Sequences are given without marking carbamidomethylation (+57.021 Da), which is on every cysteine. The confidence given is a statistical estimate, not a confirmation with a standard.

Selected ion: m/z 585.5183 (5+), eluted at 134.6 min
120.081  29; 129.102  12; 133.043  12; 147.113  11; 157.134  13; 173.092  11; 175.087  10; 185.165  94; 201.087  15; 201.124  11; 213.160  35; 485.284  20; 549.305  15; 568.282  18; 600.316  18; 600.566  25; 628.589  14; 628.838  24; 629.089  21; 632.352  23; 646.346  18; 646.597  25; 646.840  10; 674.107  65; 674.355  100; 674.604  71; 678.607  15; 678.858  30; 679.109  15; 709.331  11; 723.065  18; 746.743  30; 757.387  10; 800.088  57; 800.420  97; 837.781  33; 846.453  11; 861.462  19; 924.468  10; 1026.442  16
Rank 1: LVEALCAAGHRAELLRFPERSTEIGK
Confidence in the match: high, 90%
Modified residues: only the fixed ones | Molecular formula: C127H211N39O38S | Precursor mass error: +1.8 ppm | Cleavages seen: 7 of 25 | Organism: Homo sapiens | Neutral mass: 2922.555 Da
Peak annotations:
120.081  29 = immonium F; 129.102  12 = y1-H2O; 133.043  12 = immonium C(cam); 147.113  11 = y1; 157.134  13 = ?; 173.092  11 = ?; 175.087  10 = ?; 185.165  94 = a2; 201.087  15 = ?; 201.124  11 = ?; 213.160  35 = b2; 485.284  20 = ?; 549.305  15 = ?; 568.282  18 = ?; 600.316  18 = ?; 600.566  25 = ?; 628.589  14 = ?; 628.838  24 = ?; 629.089  21 = ?; 632.352  23 = ?; 646.346  18 = ?; 646.597  25 = ?; 646.840  10 = ?; 674.107  65 = ?; 674.355  100 = ?; 674.604  71 = ?; 678.607  15 = ?; 678.858  30 = ?; 679.109  15 = ?; 709.331  11 = ?; 723.065  18 = y19+++; 746.743  30 = y20+++; 757.387  10 = b7; 800.088  57 = y21+++; 800.420  97 = y21+++ 13C; 837.781  33 = y22+++; 846.453  11 = ?; 861.462  19 = y23+++; 924.468  10 = ?; 1026.442  16 = ?

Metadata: In terms of species, the sample is from Homo sapiens. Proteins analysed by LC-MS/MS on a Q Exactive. Proteolysis: trypsin. Precursor fragmentation: HCD.